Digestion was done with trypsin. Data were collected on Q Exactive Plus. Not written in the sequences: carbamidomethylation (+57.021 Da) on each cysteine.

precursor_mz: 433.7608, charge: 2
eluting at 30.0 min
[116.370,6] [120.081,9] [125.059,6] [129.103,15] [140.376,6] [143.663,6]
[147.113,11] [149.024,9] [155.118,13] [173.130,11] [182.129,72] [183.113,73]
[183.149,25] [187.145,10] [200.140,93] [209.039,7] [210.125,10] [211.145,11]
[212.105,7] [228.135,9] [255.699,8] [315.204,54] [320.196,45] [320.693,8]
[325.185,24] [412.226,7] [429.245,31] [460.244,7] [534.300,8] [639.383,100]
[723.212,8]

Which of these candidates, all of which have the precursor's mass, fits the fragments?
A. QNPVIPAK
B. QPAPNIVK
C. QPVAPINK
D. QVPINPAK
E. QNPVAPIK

Answer: D
Totals of matched b and y ions: 2 for A, 1 for B, 2 for C, 7 for D and 1 for E.

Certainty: 95%
Annotated peaks: 639.38 y6 | 200.14 a2 | 315.20 y3 | 320.20 y6^2 | 429.25 y4 | 183.15 int(PI-CO) | 325.19 b3 | 129.10 y1-H2O | 147.11 y1 | 211.15 int(PI) | 210.13 b2-H2O | 228.14 b2 | 534.30 b5-H2O | 212.11 int(NP) | 412.23 y4-NH3